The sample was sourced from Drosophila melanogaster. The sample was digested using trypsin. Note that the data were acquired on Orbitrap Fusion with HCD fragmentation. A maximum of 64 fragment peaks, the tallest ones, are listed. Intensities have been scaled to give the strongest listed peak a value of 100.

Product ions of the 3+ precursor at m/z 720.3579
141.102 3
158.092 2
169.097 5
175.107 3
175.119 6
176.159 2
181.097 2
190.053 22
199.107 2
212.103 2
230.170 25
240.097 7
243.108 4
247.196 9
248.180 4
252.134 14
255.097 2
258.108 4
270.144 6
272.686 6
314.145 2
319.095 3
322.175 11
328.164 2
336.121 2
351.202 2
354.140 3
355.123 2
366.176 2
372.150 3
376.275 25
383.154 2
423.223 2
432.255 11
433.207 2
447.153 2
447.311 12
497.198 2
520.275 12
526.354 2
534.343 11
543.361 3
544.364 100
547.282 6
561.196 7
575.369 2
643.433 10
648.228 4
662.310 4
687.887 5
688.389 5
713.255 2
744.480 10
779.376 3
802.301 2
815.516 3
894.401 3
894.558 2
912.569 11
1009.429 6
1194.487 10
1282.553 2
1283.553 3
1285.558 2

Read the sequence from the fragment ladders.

Precursor: m/z 720.3579; charge: 3+; neutral mass: 2158.052 Da.

Reading from the C-terminal end, the y series starts at water plus a proton (19.018):
y1 376.275: +357.257 = K(+229.16)
y2 447.311: +71.036 = A
y3 544.364: +97.053 = P
y4 643.433: +99.069 = V
y5 744.480: +101.047 = T
y6 815.516: +71.036 = A
y7 912.569: +97.053 = P
What remains between the final y ion and the whole peptide (MH+)? 1246.49 = residues not identified by this step

b series, read from the N-terminus, beginning at a proton (1.007):
b1 190.053: +189.046 = M(+15.99) with the terminal +42.01
b2 319.095: +129.042 = E
b3 447.153: +128.058 = Q
b4 561.196: +114.043 = N
b5 648.228: +87.032 = S

The complement of y 912.569 lies 599.27 from b 648.228: residues not identified by this step

These steps get as far as [+42.0106]-M[+15.9949]EQNS<599.27>PATVPAK[+229.1629], leaving the gaps open.

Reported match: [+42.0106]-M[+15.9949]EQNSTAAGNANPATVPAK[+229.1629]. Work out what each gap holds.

Gap 599.27 -> TAAGNAN (599.266)
The whole peptide comes to 2158.053 Da, against 2158.052 measured.

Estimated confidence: firm, 99%
Fragment ions:
- PA-CO internal, 141.102
- PA internal, 169.097
- b1, 190.053
- NP internal, 212.103
- intact tag, 230.170
- EQ-H2O internal, 240.097
- QN internal, 243.108
- PAT-H2O internal, 252.134
- b2-CH4SO, 255.097
- EQ internal, 258.108
- PAT internal, 270.144
- y3^2, 272.686
- AAGN internal, 314.145
- b2, 319.095
- EQN-H2O internal, 354.140
- EQN internal, 372.150
- y1, 376.275
- b3-CH4SO, 383.154
- b3, 447.153
- y2, 447.311
- b4-CH4SO, 497.198
- y3-H2O, 526.354
- y3, 544.364
- b4, 561.196
- y4, 643.433
- b5, 648.228
- y5, 744.480
- b7-H2O, 802.301
- y6, 815.516
- y7-H2O, 894.558
- y7, 912.569